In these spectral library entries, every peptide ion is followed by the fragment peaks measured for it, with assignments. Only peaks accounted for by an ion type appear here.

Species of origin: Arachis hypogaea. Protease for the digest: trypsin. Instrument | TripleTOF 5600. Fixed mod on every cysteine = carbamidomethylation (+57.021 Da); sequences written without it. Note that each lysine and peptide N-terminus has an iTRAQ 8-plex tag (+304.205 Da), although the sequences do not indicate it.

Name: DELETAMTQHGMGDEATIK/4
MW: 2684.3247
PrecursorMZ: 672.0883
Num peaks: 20
110.070 16 H immonium
266.123 5 int. QH
305.212 13 cleaved tag
420.237 28 b1
451.316 100 y1
521.295 5 a2
549.282 39 b2
564.398 5 y2
662.357 22 b3
665.450 13 y3
791.407 25 b4
874.435 6 b5-H2O
892.453 8 b5
910.900 7 b14^2+
945.484 6 b6-H2O
963.493 10 b6
975.422 5 b15^2+
1010.961 9 b16^2+
1052.472 10 b17-H2O^2+
1648.781 5 b12
Posterior probability: 0.99